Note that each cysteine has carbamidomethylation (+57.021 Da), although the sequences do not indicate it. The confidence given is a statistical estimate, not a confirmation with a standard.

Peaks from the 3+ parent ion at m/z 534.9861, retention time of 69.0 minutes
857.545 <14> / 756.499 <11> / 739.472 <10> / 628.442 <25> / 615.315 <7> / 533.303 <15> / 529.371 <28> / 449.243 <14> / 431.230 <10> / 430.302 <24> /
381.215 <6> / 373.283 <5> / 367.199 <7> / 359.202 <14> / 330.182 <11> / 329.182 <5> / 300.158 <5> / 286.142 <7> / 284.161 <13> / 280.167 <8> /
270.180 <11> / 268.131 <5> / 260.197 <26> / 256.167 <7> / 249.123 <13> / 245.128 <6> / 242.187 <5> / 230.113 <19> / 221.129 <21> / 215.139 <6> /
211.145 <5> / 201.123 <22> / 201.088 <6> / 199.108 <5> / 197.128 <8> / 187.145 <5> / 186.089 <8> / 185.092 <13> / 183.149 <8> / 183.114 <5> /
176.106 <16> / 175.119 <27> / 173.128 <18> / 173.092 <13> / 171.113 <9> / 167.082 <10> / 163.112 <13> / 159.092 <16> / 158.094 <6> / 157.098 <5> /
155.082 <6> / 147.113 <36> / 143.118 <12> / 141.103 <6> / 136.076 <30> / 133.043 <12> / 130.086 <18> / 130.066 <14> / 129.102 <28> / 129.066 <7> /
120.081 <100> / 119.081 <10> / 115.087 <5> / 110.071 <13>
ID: FTVTPSITQVVGILK [99%]
Monoisotopic mass: 1601.9392 Da
Error: -1.7 ppm
Intensity explained: 66%
Observed mass: 1601.936 Da
Residues the ladder does not order: F1-T2, V3-T4, P5-I7
Fragment ions: 147.113 -> y1, 260.197 -> y2, 373.283 -> y3, 187.145 -> y3²⁺, 430.302 -> y4, 529.371 -> y5, 628.442 -> y6, 756.499 -> y7, 857.545 -> y8, 249.123 -> b2, 449.243 -> b4, 129.102 -> y1-H2O, 130.086 -> y1-NH3, 242.187 -> y2-H2O, 739.472 -> y7-NH3, 330.182 -> b3-H2O, 431.230 -> b4-H2O, 615.315 -> b6-H2O, 221.129 -> a2, 143.118 -> internal GI-CO, 157.098 -> internal VG, 167.082 -> internal PS-H2O, 171.113 -> internal GI, 173.128 -> internal TV-CO, 183.114 -> internal TV-H2O, 185.092 -> internal PS, 197.128 -> internal IT-H2O, 199.108 -> internal TP, 201.123 -> internal TV, 215.139 -> internal IT, 230.113 -> internal TQ, 256.167 -> internal VVG, 268.131 -> internal TPS-H2O, 270.180 -> internal VGI, 286.142 -> internal TPS, 329.182 -> internal TQV, 120.081 -> imm. F

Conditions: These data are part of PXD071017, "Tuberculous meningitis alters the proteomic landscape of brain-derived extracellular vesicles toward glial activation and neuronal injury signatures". This one is from Oryctolagus cuniculus. Sample details: material: brain-derived extracellular vesicles. enzyme=trypsin. The mass spectrometer used for acquisition was Orbitrap Exploris 240.